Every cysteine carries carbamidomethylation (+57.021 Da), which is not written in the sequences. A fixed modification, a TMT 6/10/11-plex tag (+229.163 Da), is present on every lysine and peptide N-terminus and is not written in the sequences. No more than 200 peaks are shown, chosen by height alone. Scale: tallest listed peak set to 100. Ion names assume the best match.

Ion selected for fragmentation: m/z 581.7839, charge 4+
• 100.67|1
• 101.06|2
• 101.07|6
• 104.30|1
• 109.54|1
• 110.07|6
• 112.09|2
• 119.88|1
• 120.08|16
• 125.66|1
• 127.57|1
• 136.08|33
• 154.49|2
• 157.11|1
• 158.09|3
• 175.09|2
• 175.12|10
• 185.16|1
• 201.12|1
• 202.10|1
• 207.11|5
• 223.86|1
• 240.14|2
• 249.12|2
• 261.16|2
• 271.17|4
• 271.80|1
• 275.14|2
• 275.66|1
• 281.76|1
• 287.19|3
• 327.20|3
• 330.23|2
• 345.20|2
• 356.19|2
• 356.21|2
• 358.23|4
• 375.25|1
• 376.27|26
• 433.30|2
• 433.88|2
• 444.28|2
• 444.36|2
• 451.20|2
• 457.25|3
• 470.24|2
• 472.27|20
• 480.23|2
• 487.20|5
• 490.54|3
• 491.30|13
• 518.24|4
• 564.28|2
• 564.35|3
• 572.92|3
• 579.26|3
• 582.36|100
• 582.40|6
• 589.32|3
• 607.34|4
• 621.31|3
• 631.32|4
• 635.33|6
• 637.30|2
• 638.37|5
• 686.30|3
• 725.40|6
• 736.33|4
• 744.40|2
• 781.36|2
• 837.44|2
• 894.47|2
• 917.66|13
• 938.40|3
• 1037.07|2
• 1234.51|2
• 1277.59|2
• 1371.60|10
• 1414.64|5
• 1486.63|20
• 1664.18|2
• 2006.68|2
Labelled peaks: Imm-Q 101.07, Imm-F 120.08, Imm-Y 136.08, internal IS 201.12, b(1) 287.19, a(2) 330.23, b(2) 358.23, y(1) 376.27, a(3) 444.28, b(3) 472.27, y(2) 491.30, a(4) 607.34, b(4) 635.33, y(3) 638.37, y(4) 725.40, y(12)^2 781.36, b(11) 1371.60, b(12) 1486.63
Proposed peptide: GANYQGDIAVDDISFDK and a calcium ion in place of two protons (+37.947 Da), position not fixed by the fragments
ID confidence: high, 90%
Other candidates: n/a
Protein: MAM and LDL-receptor class A domain-containing protein (NEMVEDRAFT_v1g239043, A7RL31); Neutral mass: 2323.106 Da

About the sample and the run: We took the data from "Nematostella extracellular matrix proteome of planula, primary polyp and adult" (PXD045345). organism=Nematostella vectensis. Recorded for this sample: material: decellularized mesoglea (extracellular matrix). The digestion used trypsin. Instrument: Q Exactive.